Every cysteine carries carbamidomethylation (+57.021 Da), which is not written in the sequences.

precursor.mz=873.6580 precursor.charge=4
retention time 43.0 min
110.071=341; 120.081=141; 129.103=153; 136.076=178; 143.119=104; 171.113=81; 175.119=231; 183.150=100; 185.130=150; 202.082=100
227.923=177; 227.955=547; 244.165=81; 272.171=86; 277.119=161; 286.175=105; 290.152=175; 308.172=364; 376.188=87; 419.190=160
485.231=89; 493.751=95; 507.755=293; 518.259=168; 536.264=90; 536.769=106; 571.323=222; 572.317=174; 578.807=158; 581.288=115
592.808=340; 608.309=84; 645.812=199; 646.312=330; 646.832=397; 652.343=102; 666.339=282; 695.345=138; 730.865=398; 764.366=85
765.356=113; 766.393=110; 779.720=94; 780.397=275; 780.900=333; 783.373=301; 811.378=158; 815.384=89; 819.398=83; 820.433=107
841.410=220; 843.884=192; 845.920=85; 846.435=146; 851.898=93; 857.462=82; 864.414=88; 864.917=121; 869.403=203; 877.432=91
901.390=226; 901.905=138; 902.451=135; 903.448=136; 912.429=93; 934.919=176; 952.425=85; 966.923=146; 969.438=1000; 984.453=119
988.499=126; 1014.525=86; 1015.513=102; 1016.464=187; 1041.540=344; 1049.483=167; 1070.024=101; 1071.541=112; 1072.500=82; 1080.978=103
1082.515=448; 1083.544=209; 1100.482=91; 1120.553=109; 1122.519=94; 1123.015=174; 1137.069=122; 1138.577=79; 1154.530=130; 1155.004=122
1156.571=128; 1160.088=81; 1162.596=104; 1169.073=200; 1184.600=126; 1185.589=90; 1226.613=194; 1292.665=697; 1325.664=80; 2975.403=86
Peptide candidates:
1. AVHGKDGKDYIFEVMDCSM(ox)PLIGEHQVEDR [firm, 99%]
Mass error: +2.1 ppm
Explained intensity: 53%
Organism: Mus musculus
Stretches of unproven order: A1-V2, G4-D6, G7-Y10, C17-M19, P20-L21, E28-D29
Peak identities:
  110.071 imm(H)
  120.081 imm(F)
  136.076 imm(Y)
  143.119 a2
  171.113 b2
  175.119 y1
  277.119 internal FE
  308.172 b3
  376.188 internal FEV
  419.190 y3
  485.231 y8 2+
  518.259 y4
  536.264 b10 2+
  536.769 b10 2+ isotope
  592.808 b11 2+
  608.309 b6
  646.312 y5
  646.832 y11 2+
  666.339 b12 2+
  730.865 b13 2+
  765.356 y6-H2O
  780.397 b14 2+
  780.900 b14 2+ isotope
  783.373 y6
  843.884 y14 2+
  845.920 b15 2+
  869.403 p-NH3 4+
  901.390 y15 2+
  912.429 y7
  934.919 y16-CH4SO 2+
  952.425 y8-NH3
  966.923 y16 2+
  969.438 y8
  984.453 y17-CH4SO 2+
  1016.464 y17 2+
  1071.541 b10
  1080.978 y18 2+
  1082.515 y9
  1100.482 b19 2+
  1184.600 b11
  1292.665 y11

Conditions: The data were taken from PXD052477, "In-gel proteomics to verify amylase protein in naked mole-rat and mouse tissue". The study's record names Mus musculus and Heterocephalus glaber. Sample details: extract: in-gel tryptic digest. Peptides were generated by digestion with trypsin. Peptides were fragmented with HCD and the spectra were recorded on Orbitrap Exploris 480.